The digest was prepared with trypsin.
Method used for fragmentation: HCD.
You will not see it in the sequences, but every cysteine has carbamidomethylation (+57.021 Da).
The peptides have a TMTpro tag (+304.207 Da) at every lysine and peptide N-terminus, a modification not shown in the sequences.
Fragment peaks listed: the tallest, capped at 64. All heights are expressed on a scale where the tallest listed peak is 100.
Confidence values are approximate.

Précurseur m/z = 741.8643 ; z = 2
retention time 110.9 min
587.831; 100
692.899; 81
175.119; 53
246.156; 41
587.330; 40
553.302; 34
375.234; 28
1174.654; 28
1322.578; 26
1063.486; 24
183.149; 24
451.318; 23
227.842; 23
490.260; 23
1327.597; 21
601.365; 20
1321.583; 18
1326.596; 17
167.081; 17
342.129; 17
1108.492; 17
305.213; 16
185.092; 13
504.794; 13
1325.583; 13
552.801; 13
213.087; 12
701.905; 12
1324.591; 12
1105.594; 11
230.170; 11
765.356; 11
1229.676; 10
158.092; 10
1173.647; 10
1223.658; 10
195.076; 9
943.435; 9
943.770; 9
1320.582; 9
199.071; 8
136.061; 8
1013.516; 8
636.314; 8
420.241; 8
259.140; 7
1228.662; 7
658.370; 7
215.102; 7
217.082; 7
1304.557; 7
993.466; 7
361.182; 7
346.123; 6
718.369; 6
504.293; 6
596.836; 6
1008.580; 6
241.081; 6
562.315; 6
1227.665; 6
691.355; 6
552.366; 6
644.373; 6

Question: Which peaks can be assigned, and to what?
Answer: y1 +R at 175.119 | y3 +VT at 375.234 | y4 +D at 490.260 | y6 +ID at 718.369 | y9 +SEE at 1063.486 | b1 +D at 420.241 | b3 +SE at 636.314 | b4 +E at 765.356 | b6 +ID at 993.466 | b7 +D at 1108.492 | y1-NH3 at 158.092 | y2-NH3 at 259.140 | cleaved tag at 305.213

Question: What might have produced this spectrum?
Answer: DSEEIDDVTR [very strong, 99%]

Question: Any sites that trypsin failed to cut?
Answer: None present.